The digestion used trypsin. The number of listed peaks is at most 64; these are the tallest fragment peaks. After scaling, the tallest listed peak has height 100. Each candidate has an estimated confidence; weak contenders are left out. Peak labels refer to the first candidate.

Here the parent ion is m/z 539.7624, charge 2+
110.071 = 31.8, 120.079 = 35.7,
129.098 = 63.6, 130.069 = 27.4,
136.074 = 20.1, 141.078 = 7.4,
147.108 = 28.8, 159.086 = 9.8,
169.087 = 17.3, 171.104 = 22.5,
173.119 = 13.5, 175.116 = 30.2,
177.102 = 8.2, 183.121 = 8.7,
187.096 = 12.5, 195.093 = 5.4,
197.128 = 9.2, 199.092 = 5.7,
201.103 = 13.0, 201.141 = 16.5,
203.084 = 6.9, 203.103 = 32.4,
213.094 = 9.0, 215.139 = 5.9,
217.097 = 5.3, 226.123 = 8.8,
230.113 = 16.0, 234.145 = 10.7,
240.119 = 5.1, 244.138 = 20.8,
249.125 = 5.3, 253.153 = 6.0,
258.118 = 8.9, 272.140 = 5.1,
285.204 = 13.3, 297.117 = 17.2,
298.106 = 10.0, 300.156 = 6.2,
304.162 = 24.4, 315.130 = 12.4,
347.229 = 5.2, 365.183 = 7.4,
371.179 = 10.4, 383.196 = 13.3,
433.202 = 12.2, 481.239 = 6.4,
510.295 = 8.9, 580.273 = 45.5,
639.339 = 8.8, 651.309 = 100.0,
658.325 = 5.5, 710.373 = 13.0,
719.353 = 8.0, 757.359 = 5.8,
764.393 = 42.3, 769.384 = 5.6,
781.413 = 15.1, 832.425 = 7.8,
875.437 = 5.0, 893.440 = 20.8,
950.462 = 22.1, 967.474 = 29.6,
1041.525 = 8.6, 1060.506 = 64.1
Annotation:
304.16  y2
433.20  y3
580.27  y4
651.31  y5
764.39  y6
893.44  y7
950.46  y8
315.13  b3
297.12  b3-18
298.11  b3-17
481.24  b5-18
757.36  b7-18
300.16  internal GEI
120.08  F immonium
Peptide: QGEIAFEER
Estimated confidence: high
Next best: none
Formula: C46H71N13O17
Error: +1.1 ppm
Bonds covered: 7 of 8
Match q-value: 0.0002
Measured neutral mass: 1077.510 Da
Order taken from the database: E8-R9